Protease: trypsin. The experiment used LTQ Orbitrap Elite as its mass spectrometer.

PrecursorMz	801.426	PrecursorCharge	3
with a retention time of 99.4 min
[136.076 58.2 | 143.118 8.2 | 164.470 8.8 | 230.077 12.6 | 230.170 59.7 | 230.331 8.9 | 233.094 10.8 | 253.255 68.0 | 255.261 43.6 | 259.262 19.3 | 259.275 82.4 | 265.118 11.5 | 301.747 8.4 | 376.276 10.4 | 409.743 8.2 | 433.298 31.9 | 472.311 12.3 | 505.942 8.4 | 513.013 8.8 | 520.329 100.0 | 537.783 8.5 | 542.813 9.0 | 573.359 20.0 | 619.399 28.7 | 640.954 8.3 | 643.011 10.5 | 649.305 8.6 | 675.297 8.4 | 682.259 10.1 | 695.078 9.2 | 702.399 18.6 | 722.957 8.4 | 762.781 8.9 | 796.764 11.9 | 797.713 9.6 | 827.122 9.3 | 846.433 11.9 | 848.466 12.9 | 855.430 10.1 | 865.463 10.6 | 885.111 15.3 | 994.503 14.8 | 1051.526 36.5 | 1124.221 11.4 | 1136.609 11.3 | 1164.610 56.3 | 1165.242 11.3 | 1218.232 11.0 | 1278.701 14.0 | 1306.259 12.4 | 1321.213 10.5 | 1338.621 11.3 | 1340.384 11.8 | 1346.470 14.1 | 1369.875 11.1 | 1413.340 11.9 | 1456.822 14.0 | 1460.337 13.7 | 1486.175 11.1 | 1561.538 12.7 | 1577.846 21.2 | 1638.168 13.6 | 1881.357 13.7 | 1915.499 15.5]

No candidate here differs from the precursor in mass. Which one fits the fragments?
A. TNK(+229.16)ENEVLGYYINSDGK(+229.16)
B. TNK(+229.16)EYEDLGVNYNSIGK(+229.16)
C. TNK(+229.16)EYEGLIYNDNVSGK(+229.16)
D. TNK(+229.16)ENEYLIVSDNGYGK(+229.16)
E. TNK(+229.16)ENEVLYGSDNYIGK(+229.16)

TNK(+229.16)EYEGLIYNDNVSGK(+229.16) (C). Matched b and y fragment ions: 4 for A, 6 for B, 11 for C, 4 for D and 4 for E.

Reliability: firm, 99%
What each peak is: 376.276 y1+ | 433.298 y2+ | 520.329 y3+ | 619.399 y4+ | 848.466 y6+ | 573.359 b3+ | 702.399 b4+ | 865.463 b5+ | 994.503 b6+ | 1051.526 b7+ | 1164.610 b8+ | 1136.609 a8+ | 136.076 Imm-Y | 230.170 cleaved tag